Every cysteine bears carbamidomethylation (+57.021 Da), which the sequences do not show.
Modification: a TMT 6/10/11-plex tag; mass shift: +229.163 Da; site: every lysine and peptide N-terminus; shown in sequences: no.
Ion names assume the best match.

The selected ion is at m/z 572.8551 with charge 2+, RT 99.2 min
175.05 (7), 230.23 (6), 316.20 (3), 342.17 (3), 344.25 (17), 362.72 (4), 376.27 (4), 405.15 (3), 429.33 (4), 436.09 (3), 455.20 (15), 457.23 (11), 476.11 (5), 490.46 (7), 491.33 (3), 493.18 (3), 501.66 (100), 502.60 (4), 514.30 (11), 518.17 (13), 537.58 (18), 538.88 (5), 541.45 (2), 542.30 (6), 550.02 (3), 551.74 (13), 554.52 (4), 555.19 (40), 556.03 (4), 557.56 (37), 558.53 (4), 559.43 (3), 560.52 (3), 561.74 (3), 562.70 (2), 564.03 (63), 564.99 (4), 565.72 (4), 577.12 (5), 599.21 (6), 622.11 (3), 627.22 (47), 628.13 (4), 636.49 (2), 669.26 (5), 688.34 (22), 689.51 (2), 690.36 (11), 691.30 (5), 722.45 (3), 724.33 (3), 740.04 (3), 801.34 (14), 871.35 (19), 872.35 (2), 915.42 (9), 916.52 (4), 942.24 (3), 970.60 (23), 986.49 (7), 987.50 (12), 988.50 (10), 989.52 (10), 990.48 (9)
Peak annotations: y1 175.05 | y4 518.17 | y6 688.34 | y7 801.34 | b1 344.25 | b2 457.23 | b3 514.30 | b4 627.22 | b5 724.33 | b6 871.35 | b7 970.60 | a2 429.33 | parent-18(2+) 564.03 | b4 M+1 628.13 | y6 M+1 689.51 | b6 M+1 872.35
Likeliest peptide: NLGLPFVR
Confidence: 99%
Modifications: only the fixed ones
Elemental formula: C51[13C]4H90N13[15N]O12
Share of listed intensity explained: 38%
Bond coverage: 7 of 7
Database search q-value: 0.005
Neutral mass: 1143.696 Da
Residues the ladder does not order: none

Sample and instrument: The sample was taken from Mus musculus. Digested with trypsin. Ions fragmented via CID. Fragment masses are of low resolution, good to about 0.5 m/z.